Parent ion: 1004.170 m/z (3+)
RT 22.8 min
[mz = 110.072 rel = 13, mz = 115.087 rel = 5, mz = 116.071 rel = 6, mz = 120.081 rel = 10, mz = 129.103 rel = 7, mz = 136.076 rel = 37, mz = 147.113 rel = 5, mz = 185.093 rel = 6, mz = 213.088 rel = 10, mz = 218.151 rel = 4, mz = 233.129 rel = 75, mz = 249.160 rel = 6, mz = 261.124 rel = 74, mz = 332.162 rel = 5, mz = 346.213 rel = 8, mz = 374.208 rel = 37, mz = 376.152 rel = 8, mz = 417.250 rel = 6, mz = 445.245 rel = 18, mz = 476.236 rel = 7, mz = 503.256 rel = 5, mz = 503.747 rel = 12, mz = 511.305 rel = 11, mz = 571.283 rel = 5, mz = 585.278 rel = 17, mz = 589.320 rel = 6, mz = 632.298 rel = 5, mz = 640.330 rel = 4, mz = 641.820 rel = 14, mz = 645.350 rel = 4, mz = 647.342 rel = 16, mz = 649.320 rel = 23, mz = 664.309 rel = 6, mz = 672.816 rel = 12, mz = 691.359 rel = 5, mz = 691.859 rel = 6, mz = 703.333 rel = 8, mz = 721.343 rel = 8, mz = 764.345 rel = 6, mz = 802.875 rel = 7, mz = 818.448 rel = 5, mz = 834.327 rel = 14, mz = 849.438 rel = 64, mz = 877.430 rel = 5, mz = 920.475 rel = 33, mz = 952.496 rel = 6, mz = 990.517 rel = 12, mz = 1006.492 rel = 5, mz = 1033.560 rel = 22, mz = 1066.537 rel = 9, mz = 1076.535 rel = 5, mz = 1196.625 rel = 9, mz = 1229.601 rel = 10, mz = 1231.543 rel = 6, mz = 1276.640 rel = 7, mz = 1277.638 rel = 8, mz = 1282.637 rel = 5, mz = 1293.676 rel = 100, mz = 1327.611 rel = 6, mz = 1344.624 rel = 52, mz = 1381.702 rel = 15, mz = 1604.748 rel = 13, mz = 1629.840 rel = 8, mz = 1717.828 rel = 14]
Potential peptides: {"LFLHPSEQNYDPYIPYLAPYIEEAK": "99%"}
Molecular formula: C144H204N30O41
Theoretical neutral mass: 3009.4800 Da
Share of listed intensity explained: 78%
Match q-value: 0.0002
Protein match: Cytochrome b-c1 complex subunit 7, putative (PF3D7_1012300, Q8IJS2)
Location: 114-138
Neutral mass: 3009.488 Da
Order not shown by the fragments: L1-H4, P5-Q8, P19-Y20
Ion assignments: 147.113 y1, 218.151 y2, 476.236 y4, 589.320 y5, 849.438 y7, 920.475 y8, 1033.560 y9, 1196.625 y10, 1293.676 y11, 647.342 y11^2, 511.305 b4, 952.496 b8, 1066.537 b9, 1229.601 b10, 1344.624 b11, 672.816 b11^2, 721.343 b12^2, 1604.748 b13, 802.875 b13^2, 1717.828 b14, 129.103 y1-H2O, 1276.640 y11-NH3, 1327.611 b11-NH3, 664.309 b11-NH3^2, 185.093 internal PS, 213.088 internal DP, 233.129 internal PY-CO, 261.124 internal PY, 332.162 internal APY, 374.208 internal PYI, 376.152 internal YDP, 445.245 internal PYLA, 503.256 internal PYIE, 632.298 internal PYIEE, 703.333 internal PYIEEA, 110.072 Imm-H, 120.081 Imm-F, 136.076 Imm-Y, 1277.638 y11-NH3 isotope

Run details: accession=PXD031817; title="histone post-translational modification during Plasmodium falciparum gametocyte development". Sample organism: Plasmodium falciparum 3D7. Sample details: strain: 3D7; material: gametocytes; extract: acid-extracted histones, in-gel digest. Proteolysis: trypsin. The data come from Q Exactive Plus.